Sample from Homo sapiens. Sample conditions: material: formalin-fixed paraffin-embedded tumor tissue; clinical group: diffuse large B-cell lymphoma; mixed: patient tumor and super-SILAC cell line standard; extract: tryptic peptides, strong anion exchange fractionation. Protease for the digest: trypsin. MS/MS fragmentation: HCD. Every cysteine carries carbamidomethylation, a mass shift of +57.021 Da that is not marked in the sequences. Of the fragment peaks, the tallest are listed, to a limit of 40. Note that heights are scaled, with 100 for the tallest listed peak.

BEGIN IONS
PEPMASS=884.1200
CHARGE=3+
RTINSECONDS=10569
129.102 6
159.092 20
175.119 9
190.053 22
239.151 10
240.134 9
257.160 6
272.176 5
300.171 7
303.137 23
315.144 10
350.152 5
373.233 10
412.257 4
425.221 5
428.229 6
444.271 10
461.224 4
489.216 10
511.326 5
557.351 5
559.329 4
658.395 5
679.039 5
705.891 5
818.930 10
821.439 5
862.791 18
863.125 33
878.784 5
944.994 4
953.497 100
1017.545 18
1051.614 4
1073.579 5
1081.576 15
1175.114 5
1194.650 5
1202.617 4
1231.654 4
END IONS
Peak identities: 175.119 -> y1, 818.930 -> y15++, 953.497 -> y18++, 1017.545 -> y19++, 1081.576 -> y20++, 190.053 -> b1, 303.137 -> b2, 489.216 -> b3, 257.160 -> y2-NH3, 944.994 -> y18-NH3++, 425.221 -> b3-CH4SO, 461.224 -> a3, 862.791 -> p-CH4SO+++, 240.134 -> int(APA), 272.176 -> int(LW-CO), 300.171 -> int(LW), 315.144 -> int(WQ), 428.229 -> int(LWQ), 159.092 -> imm. W, 863.125 -> p-CH4SO+++ iso1
Assignment: [Acetyl]-M[Oxidation]LWQKPTAPEQAPAPARPYQGVR
ID confidence: probable
Modified residues: acetylation on the N-terminus and oxidation on M1
Theoretical neutral mass: 2649.3486 Da
Order not shown by the fragments: P6-A8, P9-V22